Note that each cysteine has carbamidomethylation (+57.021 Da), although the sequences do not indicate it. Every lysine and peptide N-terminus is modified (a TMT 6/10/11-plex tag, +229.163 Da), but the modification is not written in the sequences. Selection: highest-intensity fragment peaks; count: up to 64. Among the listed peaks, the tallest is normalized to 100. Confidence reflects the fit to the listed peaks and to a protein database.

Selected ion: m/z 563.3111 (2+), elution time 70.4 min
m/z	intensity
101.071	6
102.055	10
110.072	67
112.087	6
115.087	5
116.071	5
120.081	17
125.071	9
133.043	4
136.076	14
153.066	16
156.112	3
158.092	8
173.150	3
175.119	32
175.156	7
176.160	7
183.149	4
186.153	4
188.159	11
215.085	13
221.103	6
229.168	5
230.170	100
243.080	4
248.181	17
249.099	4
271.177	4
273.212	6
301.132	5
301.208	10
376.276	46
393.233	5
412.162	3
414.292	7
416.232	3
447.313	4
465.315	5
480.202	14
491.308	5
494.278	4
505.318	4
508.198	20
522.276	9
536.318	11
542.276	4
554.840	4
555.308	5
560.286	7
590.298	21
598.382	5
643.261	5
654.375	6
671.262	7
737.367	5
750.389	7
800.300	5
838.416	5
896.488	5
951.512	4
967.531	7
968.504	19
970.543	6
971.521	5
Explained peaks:
m/z 175.119: y1
m/z 536.318: y4
m/z 590.298: b4
m/z 737.367: b5
m/z 838.416: b6
m/z 158.092: y1-NH3
m/z 271.177: y2-NH3
m/z 112.087: immonium R-NH3
m/z 120.081: immonium F
m/z 230.170: tag ion
Candidate: SGTDFTLR
Confidence: secure, 98%
Modifications: only the fixed ones
Elemental formula: C46[13C]4H81N12[15N]O16
Monoisotopic mass: 1124.6029 Da
Precursor error: +4.2 ppm
Intensity explained: 30%
Bonds covered: 4 of 7
Neutral mass: 1124.608 Da
Cleavage: one end was not made by the enzyme

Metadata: The sample is from Canis lupus familiaris. Conditions of this sample: material: blood plasma. enzyme=trypsin. These spectra were measured on Q Exactive Plus.